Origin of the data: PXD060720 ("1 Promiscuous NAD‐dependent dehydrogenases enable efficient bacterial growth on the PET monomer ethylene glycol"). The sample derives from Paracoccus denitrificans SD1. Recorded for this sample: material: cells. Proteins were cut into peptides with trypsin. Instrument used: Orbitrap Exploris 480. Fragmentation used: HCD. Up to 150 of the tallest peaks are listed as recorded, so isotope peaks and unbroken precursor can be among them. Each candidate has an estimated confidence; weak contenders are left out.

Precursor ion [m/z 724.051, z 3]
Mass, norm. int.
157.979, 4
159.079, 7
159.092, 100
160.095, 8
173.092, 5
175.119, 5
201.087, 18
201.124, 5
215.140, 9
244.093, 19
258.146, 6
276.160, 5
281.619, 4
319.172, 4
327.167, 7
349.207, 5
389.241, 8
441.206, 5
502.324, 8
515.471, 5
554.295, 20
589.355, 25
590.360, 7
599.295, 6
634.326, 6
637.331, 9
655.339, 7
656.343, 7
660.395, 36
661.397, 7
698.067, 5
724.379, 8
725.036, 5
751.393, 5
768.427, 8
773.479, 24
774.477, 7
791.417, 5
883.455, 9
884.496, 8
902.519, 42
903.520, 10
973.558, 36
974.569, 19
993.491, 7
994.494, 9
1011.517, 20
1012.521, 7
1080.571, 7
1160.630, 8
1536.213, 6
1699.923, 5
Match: PTGANLTLDQWAEIASILEK, 0.99
Modified residues: none; Chemical formula: C97H156N24O32; Cleavages seen: 15 of 19; From protein: Aromatic-amino-acid aminotransferase (tyrB, P95468); Location: 181-200; Order taken from the database: P1-A4, E19-K20
Annotated peaks: 159.092 [Imm-W]; 160.095 [Imm-W iso1]; 173.092 [internal AE-CO]; 201.087 [internal AE]; 201.124 [internal SI]; 215.140 [internal LT]; 244.093 [internal DQ]; 258.146 [y2-H2O]; 276.160 [y2]; 327.167 [b4]; 389.241 [y3]; 441.206 [b5]; 502.324 [y4]; 554.295 [b6]; 589.355 [y5]; 590.360 [y5 iso1]; 637.331 [b7-H2O]; 655.339 [b7]; 660.395 [y6]; 661.397 [y6 iso1]; 751.393 [b8-NH3]; 768.427 [b8]; 773.479 [y7]; 774.477 [y7 iso1]; 883.455 [b9]; 902.519 [y8]; 903.520 [y8 iso1]; 973.558 [y9]; 974.569 [y9 iso1]; 993.491 [b10-H2O]; 994.494 [b10-NH3]; 1011.517 [b10]; 1012.521 [b10 iso1]